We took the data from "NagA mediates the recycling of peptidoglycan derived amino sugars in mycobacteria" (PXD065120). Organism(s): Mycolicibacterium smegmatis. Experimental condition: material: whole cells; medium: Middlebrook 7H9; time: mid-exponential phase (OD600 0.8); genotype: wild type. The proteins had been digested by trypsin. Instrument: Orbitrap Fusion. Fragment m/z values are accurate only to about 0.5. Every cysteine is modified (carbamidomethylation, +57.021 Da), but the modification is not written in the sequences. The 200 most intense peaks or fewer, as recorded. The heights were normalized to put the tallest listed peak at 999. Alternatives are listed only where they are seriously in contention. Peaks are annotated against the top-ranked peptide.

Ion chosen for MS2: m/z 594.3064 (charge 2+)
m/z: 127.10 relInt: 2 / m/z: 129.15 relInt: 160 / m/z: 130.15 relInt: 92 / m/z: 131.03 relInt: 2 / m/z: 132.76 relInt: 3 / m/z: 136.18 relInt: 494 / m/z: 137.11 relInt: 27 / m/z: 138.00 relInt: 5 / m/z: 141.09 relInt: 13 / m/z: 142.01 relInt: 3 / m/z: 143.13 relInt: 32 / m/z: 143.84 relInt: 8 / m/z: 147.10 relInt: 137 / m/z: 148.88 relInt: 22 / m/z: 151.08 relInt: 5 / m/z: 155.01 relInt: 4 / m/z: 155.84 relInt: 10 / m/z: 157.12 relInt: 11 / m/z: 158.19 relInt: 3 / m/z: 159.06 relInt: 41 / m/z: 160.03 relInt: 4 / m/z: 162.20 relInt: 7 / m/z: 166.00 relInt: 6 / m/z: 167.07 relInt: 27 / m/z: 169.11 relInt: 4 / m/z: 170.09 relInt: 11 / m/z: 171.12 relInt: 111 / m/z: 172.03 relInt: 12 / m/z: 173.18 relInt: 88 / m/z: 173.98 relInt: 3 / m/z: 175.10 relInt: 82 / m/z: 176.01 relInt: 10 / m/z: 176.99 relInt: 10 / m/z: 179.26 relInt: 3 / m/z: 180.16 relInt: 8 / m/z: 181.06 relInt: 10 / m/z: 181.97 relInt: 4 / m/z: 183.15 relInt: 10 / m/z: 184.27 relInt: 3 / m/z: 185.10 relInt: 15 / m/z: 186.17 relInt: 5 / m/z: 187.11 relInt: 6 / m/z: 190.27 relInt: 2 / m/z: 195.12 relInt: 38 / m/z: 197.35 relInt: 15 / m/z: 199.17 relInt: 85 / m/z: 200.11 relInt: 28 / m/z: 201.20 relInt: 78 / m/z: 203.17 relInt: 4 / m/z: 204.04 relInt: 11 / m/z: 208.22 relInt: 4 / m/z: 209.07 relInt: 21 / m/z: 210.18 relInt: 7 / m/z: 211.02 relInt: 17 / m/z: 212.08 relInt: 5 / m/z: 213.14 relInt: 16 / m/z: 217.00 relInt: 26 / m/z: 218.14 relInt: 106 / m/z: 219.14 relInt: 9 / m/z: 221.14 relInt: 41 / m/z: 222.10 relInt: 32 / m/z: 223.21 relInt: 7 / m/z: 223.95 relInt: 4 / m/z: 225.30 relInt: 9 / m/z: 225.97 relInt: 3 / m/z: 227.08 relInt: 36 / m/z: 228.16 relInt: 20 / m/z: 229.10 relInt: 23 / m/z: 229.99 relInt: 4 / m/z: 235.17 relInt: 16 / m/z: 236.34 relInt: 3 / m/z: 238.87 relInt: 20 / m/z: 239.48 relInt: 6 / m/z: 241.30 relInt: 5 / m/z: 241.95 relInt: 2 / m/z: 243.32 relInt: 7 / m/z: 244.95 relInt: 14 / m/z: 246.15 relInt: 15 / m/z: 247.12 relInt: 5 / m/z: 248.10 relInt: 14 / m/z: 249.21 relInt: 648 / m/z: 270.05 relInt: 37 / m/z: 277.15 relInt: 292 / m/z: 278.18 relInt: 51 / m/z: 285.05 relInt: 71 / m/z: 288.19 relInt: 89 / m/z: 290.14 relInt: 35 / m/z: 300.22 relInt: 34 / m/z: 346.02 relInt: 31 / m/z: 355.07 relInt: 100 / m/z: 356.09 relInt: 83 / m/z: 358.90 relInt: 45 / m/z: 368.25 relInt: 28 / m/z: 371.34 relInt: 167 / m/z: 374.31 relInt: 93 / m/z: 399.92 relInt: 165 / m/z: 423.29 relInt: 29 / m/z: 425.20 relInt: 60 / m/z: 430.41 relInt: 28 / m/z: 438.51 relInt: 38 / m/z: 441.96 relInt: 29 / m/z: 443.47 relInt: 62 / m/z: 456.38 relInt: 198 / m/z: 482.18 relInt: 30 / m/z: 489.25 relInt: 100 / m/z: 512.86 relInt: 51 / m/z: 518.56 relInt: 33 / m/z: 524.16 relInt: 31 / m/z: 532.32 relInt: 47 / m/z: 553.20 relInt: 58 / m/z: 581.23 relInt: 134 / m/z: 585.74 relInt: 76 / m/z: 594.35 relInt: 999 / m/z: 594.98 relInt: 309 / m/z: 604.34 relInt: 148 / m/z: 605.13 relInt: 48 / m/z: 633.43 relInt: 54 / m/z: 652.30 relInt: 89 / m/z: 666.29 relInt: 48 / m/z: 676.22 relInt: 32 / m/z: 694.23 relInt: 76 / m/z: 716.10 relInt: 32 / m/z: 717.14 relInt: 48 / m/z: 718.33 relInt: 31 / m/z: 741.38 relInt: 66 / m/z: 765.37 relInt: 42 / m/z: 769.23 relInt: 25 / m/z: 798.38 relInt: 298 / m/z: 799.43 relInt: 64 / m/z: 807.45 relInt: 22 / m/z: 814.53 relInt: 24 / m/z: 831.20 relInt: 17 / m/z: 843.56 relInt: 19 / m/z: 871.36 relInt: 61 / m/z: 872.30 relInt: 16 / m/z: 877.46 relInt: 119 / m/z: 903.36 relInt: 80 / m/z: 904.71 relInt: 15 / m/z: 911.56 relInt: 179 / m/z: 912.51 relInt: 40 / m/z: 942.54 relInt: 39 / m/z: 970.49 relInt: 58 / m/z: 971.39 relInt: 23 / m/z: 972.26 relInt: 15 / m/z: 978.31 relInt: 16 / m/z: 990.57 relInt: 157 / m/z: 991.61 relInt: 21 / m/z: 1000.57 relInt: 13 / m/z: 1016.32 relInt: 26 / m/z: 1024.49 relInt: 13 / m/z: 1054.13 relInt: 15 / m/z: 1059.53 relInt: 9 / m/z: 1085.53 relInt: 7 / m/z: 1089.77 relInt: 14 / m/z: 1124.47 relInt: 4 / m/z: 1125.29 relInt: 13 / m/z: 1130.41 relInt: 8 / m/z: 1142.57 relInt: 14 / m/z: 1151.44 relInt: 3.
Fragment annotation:
129.15 → y1-H2O
147.10 → y1
201.20 → y2-NH3
218.14 → y2
249.21 → a2
277.15 → b2
300.22 → y3-NH3
371.34 → y7 2+
374.31 → y4
399.92 → y8 2+
456.38 → y9 2+
489.25 → y5
604.34 → y6
741.38 → y7
798.38 → y8
799.43 → y8 M+1
871.36 → b8
872.30 → b8 M+1
911.56 → y9
912.51 → y9 M+1
970.49 → b9
971.39 → b9 M+1
1024.49 → y10
Plausible peptides: {"YLLGHDDGVAK": 0.99}
Modified residues: none
Molecular formula: C53H82N14O17
Theoretical neutral mass: 1186.5982 Da
Error: +0.0 ppm
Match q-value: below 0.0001
Protein: Biotin sulfoxide reductase bisC (Molybdopterin oxidoreductase) (bisC, I7G9A9)
Position in protein: 274-284
Species: Mycolicibacterium smegmatis
Stretches of unproven order: none